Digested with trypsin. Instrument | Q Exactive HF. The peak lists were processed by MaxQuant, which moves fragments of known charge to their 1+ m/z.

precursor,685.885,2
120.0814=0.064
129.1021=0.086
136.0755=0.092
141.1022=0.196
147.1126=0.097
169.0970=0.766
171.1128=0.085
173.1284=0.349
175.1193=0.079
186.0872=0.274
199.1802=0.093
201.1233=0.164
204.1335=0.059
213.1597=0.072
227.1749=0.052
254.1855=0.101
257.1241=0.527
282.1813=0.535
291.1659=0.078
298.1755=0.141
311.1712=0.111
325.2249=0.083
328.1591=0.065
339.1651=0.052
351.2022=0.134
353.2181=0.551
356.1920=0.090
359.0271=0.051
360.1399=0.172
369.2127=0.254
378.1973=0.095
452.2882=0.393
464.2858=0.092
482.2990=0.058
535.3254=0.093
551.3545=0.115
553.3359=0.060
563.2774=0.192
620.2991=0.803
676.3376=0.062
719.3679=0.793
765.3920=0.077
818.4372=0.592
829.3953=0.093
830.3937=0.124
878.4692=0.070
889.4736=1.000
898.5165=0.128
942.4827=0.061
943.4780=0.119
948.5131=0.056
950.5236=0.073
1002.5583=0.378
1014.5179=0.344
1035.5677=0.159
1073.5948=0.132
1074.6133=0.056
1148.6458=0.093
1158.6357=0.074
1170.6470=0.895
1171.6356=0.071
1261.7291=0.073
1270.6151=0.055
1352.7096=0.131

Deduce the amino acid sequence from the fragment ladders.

Precursor m/z 685.885, charge 2+, neutral mass 1369.755 Da.

The y series goes from the C-terminus, and its starting value is water plus a proton (19.018):
y1 147.1126: +128.0948 = K
y2 204.1335: +57.0209 = G
y3 291.1659: +87.0324 = S
y4 378.1973: +87.0314 = S
y6 563.2774: +185.0801 = a mass that would fit A + N, or G + Q
y7 620.2991: +57.0217 = G
y8 719.3679: +99.0688 = V
y9 818.4372: +99.0693 = V
y10 889.4736: +71.0364 = A
y11 1002.5583: +113.0847 = L/I
y12 1073.5948: +71.0365 = A
y13 1170.6470: +97.0522 = P
Last y ion to whole peptide (MH+): 200.12 = a mass that would fit L/I + S, or T + V

In the b series, reading runs from the N-terminus and begins at a proton (1.007):
b2 201.1233: +200.1160 = a mass that would fit L/I + S, or T + V
b3 298.1755: +97.0522 = P
b4 369.2127: +71.0372 = A
b5 482.2990: +113.0863 = L/I
b6 553.3359: +71.0369 = A

The steps fix <gap 200.1160>PALAVVG<gap 185.0801>SSGK, where a mass stands for residues that they leave open. Mass does not tell L from I, so L stands for either.

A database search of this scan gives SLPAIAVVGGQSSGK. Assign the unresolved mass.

Gap 200.1160 -> SL (200.116)
Gap 185.0801 -> GQ (185.080)
The peptide's calculated mass is 1369.757 Da.

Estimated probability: 99%
Peak identities: {"147.1126": "y1", "204.1335": "y2", "291.1659": "y3", "378.1973": "y4", "563.2774": "y6", "620.2991": "y7", "719.3679": "y8", "818.4372": "y9", "889.4736": "y10", "1002.5583": "y11", "1073.5948": "y12", "1170.6470": "y13", "201.1233": "b2", "298.1755": "b3", "369.2127": "b4", "482.2990": "b5", "553.3359": "b6", "129.1021": "y1-H2O", "351.2022": "b4-H2O", "464.2858": "b5-H2O", "535.3254": "b6-H2O", "173.1284": "a2", "141.1022": "internal PA-CO", "169.0970": "internal PA", "171.1128": "internal AV", "186.0872": "internal GQ", "282.1813": "internal LPA", "353.2181": "internal PAIA", "452.2882": "internal PAIAV", "551.3545": "internal PAIAVV"}